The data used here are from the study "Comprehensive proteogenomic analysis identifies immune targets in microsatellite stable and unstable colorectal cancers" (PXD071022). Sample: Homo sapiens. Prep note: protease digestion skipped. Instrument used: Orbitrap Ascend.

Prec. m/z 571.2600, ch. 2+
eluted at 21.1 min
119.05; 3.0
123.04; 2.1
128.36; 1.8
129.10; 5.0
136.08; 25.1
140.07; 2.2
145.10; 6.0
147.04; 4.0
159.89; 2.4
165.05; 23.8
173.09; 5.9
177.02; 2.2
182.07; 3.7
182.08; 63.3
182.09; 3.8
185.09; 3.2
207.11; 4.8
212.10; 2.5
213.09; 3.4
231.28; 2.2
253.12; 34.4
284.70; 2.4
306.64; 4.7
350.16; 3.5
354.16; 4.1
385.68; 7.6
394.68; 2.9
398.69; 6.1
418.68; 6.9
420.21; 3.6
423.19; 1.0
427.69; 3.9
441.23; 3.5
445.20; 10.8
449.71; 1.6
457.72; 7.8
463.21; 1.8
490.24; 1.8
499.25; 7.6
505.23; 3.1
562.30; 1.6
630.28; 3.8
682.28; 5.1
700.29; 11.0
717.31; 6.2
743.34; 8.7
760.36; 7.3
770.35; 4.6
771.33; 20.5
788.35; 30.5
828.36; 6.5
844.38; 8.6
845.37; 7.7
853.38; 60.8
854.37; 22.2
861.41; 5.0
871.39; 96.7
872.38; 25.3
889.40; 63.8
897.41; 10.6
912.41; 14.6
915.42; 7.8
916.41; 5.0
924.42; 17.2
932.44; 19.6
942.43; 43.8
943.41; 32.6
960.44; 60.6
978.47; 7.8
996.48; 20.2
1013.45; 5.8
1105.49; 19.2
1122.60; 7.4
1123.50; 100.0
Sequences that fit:
  QTERDSATAY: 99%
Chemical formula: C46H72N14O20
Calculated monoisotopic mass: 1140.5047 Da
Precursor mass error: +0.6 ppm
Share of listed intensity explained: 59%
Backbone bonds with an ion: 7 of 9
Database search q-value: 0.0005
Source protein: Sodium-dependent lysophosphatidylcholine symporter 1 (MFSD2A, Q8NA29)
Position in protein: 189-198
Residues the ladder does not order: E3-D5
Identified fragments:
182.08  y(1)
253.12  y(2)
354.16  y(3)
912.41  y(8)
1013.45  y(9)
630.28  b(5)
717.31  b(6)
788.35  b(7)
394.68  b(7)^2
889.40  b(8)
445.20  b(8)^2
960.44  b(9)
212.10  b(2)-18
213.09  b(2)-17
306.64  b(5)-18^2
700.29  b(6)-17
350.16  b(6)-18^2
770.35  b(7)-18
771.33  b(7)-17
385.68  b(7)-18^2
871.39  b(8)-18
872.38  b(8)-17
942.43  b(9)-18
943.41  b(9)-17
760.36  a(7)
932.44  a(9)
145.10  int AT-28
173.09  int AT
136.08  imm Y